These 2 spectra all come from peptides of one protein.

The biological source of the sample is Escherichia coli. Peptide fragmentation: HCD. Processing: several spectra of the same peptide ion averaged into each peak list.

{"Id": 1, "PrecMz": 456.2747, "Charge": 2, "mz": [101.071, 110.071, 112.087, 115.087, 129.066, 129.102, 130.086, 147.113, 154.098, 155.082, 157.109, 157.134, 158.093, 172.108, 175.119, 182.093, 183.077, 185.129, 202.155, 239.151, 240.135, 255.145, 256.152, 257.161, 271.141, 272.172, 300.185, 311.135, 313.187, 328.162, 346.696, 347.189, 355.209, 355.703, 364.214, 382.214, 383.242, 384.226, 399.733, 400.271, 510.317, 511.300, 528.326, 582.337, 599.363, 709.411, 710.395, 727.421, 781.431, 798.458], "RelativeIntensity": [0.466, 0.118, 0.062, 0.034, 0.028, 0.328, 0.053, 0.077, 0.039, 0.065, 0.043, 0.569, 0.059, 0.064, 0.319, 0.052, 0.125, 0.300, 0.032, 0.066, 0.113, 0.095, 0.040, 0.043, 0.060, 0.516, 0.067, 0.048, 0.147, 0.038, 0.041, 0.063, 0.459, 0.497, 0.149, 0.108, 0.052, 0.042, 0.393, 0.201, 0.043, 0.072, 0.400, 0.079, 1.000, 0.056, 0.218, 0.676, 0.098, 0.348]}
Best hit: LAQAQKPR
Est. probability: 0.99
Not ruled out: none
Fragment matches: 101.071 Imm-Q; 112.087 Imm-R-NH3; 157.109 y1-H2O; 157.134 a2; 158.093 y1-NH3; 175.119 y1; 185.129 b2; 255.145 y2-NH3; 256.152 y4-NH3++; 257.161 internal QK; 271.141 internal AQA; 272.172 y2; 300.185 y5++; 313.187 b3; 328.162 internal QAQ; 355.703 y6-NH3++; 364.214 y6++; 383.242 y3-NH3; 384.226 b4; 399.733 y7++; 400.271 y3; 510.317 y4-H2O; 511.300 y4-NH3; 528.326 y4; 582.337 y5-NH3; 599.363 y5; 710.395 y6-NH3; 727.421 y6; 781.431 y7-NH3; 798.458 y7

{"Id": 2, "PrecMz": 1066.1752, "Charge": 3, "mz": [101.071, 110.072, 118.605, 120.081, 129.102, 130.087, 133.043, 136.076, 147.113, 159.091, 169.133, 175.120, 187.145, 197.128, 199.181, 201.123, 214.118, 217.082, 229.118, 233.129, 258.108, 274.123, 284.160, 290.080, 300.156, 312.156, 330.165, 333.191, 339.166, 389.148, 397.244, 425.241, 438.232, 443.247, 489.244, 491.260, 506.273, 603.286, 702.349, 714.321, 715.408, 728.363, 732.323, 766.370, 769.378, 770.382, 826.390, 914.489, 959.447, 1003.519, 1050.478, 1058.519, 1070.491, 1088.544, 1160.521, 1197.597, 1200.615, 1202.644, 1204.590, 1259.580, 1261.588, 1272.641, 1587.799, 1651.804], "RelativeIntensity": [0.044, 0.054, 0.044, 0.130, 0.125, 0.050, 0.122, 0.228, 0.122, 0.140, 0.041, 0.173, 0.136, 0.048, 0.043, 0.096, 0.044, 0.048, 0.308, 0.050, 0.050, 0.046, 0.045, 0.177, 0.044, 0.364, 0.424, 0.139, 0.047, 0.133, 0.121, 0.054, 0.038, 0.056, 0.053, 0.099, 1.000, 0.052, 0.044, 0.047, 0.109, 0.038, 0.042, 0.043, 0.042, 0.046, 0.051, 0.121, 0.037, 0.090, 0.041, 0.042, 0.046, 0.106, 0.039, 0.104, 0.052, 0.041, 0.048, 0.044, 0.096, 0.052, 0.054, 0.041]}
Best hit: LDTLC[Carbamidomethyl]ELNVMEQVYNLGHSTIM[Oxidation]QSAWK
Est. probability: 0.99
Not ruled out: none
Fragment matches: 101.071 Imm-Q; 110.072 Imm-H; 129.102 y1-H2O; 130.087 y1-NH3; 133.043 Imm-C(cam); 136.076 Imm-Y; 147.113 y1; 159.091 Imm-W; 201.123 a2; 214.118 internal NV; 217.082 internal DT; 229.118 b2; 258.108 internal EQ; 274.123 internal LC[Carbamidomethyl]; 290.080 internal C[Carbamidomethyl]E; 312.156 b3-H2O; 330.165 b3; 333.191 y2; 389.148 internal MEQ; 425.241 b4-H2O; 443.247 b4; 491.260 y4; 603.286 b5; 702.349 y6-CH4SO; 714.321 b6-H2O; 732.323 b6; 766.370 y6; 826.390 y14++; 959.447 b8; 1003.519 y9-CH4SO; 1050.478 y9-NH3; 1058.519 b9; 1197.597 y11-CH4SO; 1204.590 y10; 1261.588 y11; 1587.799 y14-CH4SO; 1651.804 y14

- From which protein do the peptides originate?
  Carbonic anhydrase 2 (can, P61517).

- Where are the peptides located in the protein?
  LAQAQKPR (29-36), LDTLCELNVMEQVYNLGHSTIMQSAWK (143-169).

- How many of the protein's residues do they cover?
  The peptides cover 35 of the 220 residues, i.e. 16%.